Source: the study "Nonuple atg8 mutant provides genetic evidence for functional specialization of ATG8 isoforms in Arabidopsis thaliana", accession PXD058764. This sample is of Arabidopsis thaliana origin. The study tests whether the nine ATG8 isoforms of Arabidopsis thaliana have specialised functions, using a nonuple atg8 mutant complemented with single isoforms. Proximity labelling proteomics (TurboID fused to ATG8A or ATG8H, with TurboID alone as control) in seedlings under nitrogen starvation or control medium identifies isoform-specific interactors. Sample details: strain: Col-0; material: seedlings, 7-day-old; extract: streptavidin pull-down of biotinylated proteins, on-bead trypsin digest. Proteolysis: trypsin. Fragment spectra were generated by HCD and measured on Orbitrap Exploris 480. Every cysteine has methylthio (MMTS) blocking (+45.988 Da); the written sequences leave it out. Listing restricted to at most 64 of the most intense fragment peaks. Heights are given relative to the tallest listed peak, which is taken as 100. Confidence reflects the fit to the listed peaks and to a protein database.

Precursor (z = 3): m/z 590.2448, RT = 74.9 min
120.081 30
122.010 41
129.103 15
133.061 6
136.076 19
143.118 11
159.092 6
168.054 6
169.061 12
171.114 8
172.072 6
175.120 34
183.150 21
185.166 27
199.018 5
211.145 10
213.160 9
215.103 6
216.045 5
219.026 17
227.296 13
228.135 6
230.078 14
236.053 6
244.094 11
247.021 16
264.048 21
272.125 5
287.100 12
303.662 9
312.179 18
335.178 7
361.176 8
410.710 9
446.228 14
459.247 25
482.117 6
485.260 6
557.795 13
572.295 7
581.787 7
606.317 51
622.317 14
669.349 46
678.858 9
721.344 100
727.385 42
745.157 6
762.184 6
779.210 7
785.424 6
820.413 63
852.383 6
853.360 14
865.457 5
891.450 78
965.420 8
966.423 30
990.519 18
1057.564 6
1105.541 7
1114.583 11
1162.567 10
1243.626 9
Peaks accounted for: y1 175.120 | y2 312.179 | y3 459.247 | y4 606.317 | y4^2 303.662 | y5 721.344 | y5^2 361.176 | y6 820.413 | y6^2 410.710 | y7 891.450 | y7^2 446.228 | y8 990.519 | y9 1105.541 | y10 1162.567 | y10^2 581.787 | b2 264.048 | b7 779.210 | b2-NH3 247.021 | b7-NH3 762.184 | a1 122.010 | a2 236.053 | internal-VA-CO 143.118 | internal-VA 171.114 | internal-NG 172.072 | internal-DV 215.103 | internal-ND 230.078 | internal-GDV 272.125 | internal-DNG 287.100 | imm(F) 120.081
Proposed sequence: CNNDNGDVAVDFFHR
How sure: 99%
Modified residues: only the fixed ones
Chemical formula: C73H105N23O25S2
Calculated mass: 1767.7093 Da
Matched intensity: 59%
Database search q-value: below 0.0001
Observed mass: 1767.713 Da
Order not shown by the fragments: C1-N2, N3-N5